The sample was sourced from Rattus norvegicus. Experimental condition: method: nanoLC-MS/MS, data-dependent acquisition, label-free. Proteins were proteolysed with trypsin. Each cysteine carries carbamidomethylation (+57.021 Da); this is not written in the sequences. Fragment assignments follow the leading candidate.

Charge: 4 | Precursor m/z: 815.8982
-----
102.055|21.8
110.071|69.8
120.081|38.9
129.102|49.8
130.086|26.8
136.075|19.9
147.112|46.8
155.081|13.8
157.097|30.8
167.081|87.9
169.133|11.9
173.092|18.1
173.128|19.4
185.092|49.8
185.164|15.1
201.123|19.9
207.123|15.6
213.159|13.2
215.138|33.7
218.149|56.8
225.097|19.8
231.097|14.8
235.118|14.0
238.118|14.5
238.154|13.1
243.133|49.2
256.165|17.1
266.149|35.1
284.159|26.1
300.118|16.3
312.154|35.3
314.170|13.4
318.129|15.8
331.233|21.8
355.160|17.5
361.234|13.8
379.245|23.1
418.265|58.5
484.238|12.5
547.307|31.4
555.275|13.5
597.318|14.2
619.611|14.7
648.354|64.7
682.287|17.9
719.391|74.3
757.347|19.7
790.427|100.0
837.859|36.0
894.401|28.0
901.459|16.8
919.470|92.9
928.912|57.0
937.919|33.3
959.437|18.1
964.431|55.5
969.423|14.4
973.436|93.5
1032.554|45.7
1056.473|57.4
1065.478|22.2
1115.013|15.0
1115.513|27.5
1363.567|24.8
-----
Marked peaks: y1 +K (147.112), y2 +A (218.149), y3 +L (331.233), y4 +S (418.265), y5 +E (547.307), y6 +T (648.354), y7 +A (719.391), y8 +A (790.427), y9 +E (919.470), y10 +L (1032.554), b3 +KIH (379.245), b5 +SM (597.318), b6 +C (757.347), b8 +PD (969.423), b11 +CPH (1363.567), b11^2 (682.287), b14^2 +PVD (837.859), b15^2 +L (894.401), b16^2 +S (937.919), b17^2 +A (973.436), b19^2 +PS (1065.478), b20^2 +V (1115.013), y1-H2O (129.102), y1-NH3 (130.086), y2-NH3 (201.123), y9-H2O (901.459), b3-H2O (361.234), b16-H2O^2 (928.912), b17-H2O^2 (964.431), b19-H2O^2 (1056.473), AT-H2O internal (155.081), PS-CO internal (157.097), PS-H2O internal (167.081), AT internal (173.092), PS internal (185.092), VL-CO internal (185.164), PH-CO internal (207.123), VL internal (213.159), LE-CO internal (215.138), HS internal (225.097), TE internal (231.097), PH internal (235.118), LE internal (243.133), PSV-H2O internal (266.149), PSV internal (284.159), TES-H2O internal (300.118), PVD internal (312.154), LEA internal (314.170), TES internal (318.129), imm(E) (102.055), imm(H) (110.071), b20^2 M+1 (1115.513)
Rank 1: KIHSMCPDCPHPVDLSAPSVLEAATESLAK
Confidence in the match: firm
Calculated mass: 3259.5676 Da
Precursor mass error: -1.2 ppm
Explained intensity: 90%
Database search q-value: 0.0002
Organism: Rattus norvegicus
Precursor neutral mass: 3259.564 Da